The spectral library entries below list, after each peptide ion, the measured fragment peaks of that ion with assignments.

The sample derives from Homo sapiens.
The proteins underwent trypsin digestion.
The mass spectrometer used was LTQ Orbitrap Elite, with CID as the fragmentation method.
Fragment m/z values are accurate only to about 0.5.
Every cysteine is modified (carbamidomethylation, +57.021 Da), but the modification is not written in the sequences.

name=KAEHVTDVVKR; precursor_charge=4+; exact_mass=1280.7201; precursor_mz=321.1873
ProductMz, norm. int., assignment
110.1, 471, immonium H
129.1, 1290, 
141.2, 417, 
143.5, 663, 
147.3, 420, 
149.0, 557, 
171.3, 948, 
175.0, 2213, y1
177.2, 927, 
187.2, 481, 
200.9, 614, 
201.9, 1163, 
205.2, 741, 
209.3, 439, 
211.1, 4260, 
212.2, 629, 
214.0, 500, 
219.5, 596, 
222.9, 692, 
225.1, 1998, 
231.1, 828, 
232.1, 993, 
233.6, 2042, 
235.2, 933, 
241.9, 614, 
247.1, 700, 
247.9, 564, 
249.0, 1427, 
250.2, 547, 
251.1, 9999, y4++
252.0, 1076, 
256.0, 434, 
257.0, 492, 
258.0, 519, 
258.9, 698, 
259.9, 889, 
261.0, 1770, 
263.0, 422, 
266.0, 1372, 
267.6, 614, 
272.0, 517, 
272.9, 972, 
274.0, 1277, 
275.1, 1052, 
276.0, 913, 
276.8, 1219, 
278.1, 1379, 
279.8, 968, 
281.7, 1642, 
285.0, 1949, 
286.0, 1409, 
287.1, 925, 
288.1, 2075, 
289.1, 1138, 
290.9, 1405, 
291.9, 404, 
293.1, 826, 
294.5, 956, 
296.3, 475, 
297.3, 461, 
298.5, 881, 
299.7, 485, 
325.4, 456, 
342.3, 522, 
343.3, 600, 
345.3, 804, 
347.2, 480, 
350.4, 2771, 
355.9, 454, 
359.1, 4321, y6++
359.8, 1313, 
362.8, 464, 
365.1, 1385, 
369.9, 1831, 
373.5, 1986, 
374.4, 789, 
378.2, 593, 
379.4, 485, 
380.3, 2900, 
382.7, 5297, 
383.4, 1443, 
384.9, 1683, 
385.7, 6293, 
391.2, 2414, b7++
393.5, 535, 
395.4, 445, 
396.9, 1450, 
398.6, 438, 
399.7, 826, 
402.2, 1117, y3
403.8, 579, 
405.6, 579, 
406.9, 510, 
408.8, 4047, y7++
409.4, 665, 
418.3, 407, 
428.2, 447, 
432.3, 1000, 
449.4, 932, 
477.3, 961, y8++
Est. probability: 98%

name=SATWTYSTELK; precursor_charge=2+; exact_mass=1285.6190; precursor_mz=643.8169
ProductMz, norm. int., assignment
242.1, 320, 
260.1, 983, b3
288.2, 400, 
389.2, 412, y3
400.3, 298, 
401.3, 268, 
428.2, 1202, b4-H2O
432.4, 304, 
441.1, 493, 
446.2, 277, b4
456.5, 276, 
468.4, 313, 
476.1, 688, 
490.3, 758, y4
497.4, 430, 
498.2, 309, 
501.1, 503, 
507.6, 318, 
514.2, 317, 
515.0, 400, 
529.4, 969, b5-H2O
530.7, 344, 
532.9, 649, 
537.6, 293, 
538.3, 330, 
546.5, 500, 
547.3, 1307, b5
548.2, 601, b5 M+1
549.1, 459, 
551.1, 267, 
556.0, 9999, y9-H2O++
556.9, 286, 
558.6, 826, 
561.1, 517, 
564.8, 2903, y9++
565.4, 1042, 
567.3, 311, 
576.3, 411, 
577.5, 1202, y5
578.3, 355, y5 M+1
580.8, 444, 
582.9, 342, 
586.1, 521, 
586.8, 780, 
589.8, 439, 
591.0, 909, 
592.0, 288, 
598.9, 608, 
600.4, 307, 
601.6, 1168, 
603.0, 405, 
605.1, 339, 
607.4, 1124, 
608.4, 698, 
611.7, 368, 
613.1, 1365, 
613.9, 1075, 
614.5, 847, 
615.5, 452, 
616.5, 749, 
617.6, 1587, 
620.4, 318, 
621.2, 267, 
672.5, 846, 
681.6, 305, 
692.3, 589, b6-H2O
693.2, 292, b6-H2O M+1
699.9, 357, 
710.2, 618, 
711.4, 376, 
714.4, 289, 
716.1, 274, 
722.1, 309, 
727.5, 454, 
728.3, 284, 
735.5, 268, 
739.4, 491, 
740.4, 1929, y6
741.5, 787, y6 M+1
743.7, 565, 
751.6, 283, 
754.0, 308, 
780.7, 457, 
786.8, 745, 
787.7, 315, 
797.3, 366, 
818.5, 315, 
821.7, 333, 
840.6, 323, 
841.5, 1941, y7
842.5, 787, y7 M+1
862.3, 323, 
864.6, 392, 
878.9, 368, 
879.5, 537, 
880.6, 533, 
1027.6, 1139, y8
1028.7, 353, y8 M+1
1128.7, 388, 
1140.5, 337, b10
Est. probability: 99%

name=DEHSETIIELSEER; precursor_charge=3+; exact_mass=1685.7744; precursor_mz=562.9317
ProductMz, norm. int., assignment
288.2, 1883, 
304.3, 1178, y2
317.3, 1238, 
372.9, 831, 
381.6, 1084, 
392.8, 1083, 
397.6, 1125, 
402.2, 2401, 
406.9, 1119, b7++
412.4, 917, 
433.2, 2888, y3
438.2, 2473, y7++
439.1, 793, 
449.6, 1532, 
454.3, 921, 
463.3, 3535, b8++
464.2, 1033, 
467.2, 796, 
468.3, 2612, 
476.3, 5043, 
496.3, 1183, 
497.8, 1077, 
500.4, 1291, 
502.4, 1093, 
503.8, 1114, 
505.9, 1023, 
509.5, 1488, 
513.9, 1346, 
515.0, 1514, 
516.3, 1166, 
517.2, 1560, 
518.4, 997, 
519.1, 2054, 
520.3, 9989, y4
521.5, 1882, 
522.7, 1044, 
523.7, 2113, 
525.2, 806, 
526.4, 1288, 
528.0, 9999, b9++
529.4, 1305, 
530.4, 1930, 
531.8, 3874, 
533.5, 4638, 
535.2, 1979, 
536.2, 2405, 
537.1, 1822, 
538.3, 1349, 
539.3, 855, 
540.7, 1131, 
541.9, 1715, 
584.5, 8173, b10++
585.5, 878, 
602.1, 1256, 
606.0, 1045, 
609.3, 971, 
613.6, 1411, 
615.5, 1400, 
616.6, 862, 
619.2, 1448, 
626.9, 1235, 
628.1, 6537, b11++
631.3, 1476, 
633.4, 3122, y5
634.4, 1676, y5 M+1
644.7, 973, 
645.4, 983, 
647.5, 1096, 
648.4, 2433, 
649.3, 3095, 
650.0, 1400, 
651.9, 1122, 
653.6, 1384, y11++
654.6, 904, 
656.3, 1000, 
664.2, 946, 
665.9, 1224, 
666.8, 878, 
668.8, 2220, 
670.2, 1626, 
673.7, 862, 
676.6, 1186, 
678.0, 3015, 
683.4, 2060, 
684.4, 926, 
692.4, 1313, b12++
712.4, 900, 
713.7, 2179, 
722.6, 1238, 
723.5, 2190, 
724.3, 1028, 
744.6, 815, 
757.0, 843, b13++
762.3, 2732, y6
806.5, 1077, 
812.4, 2226, b7
838.5, 882, 
925.5, 1214, b8
951.5, 1080, 
1055.7, 881, 
Est. probability: 99%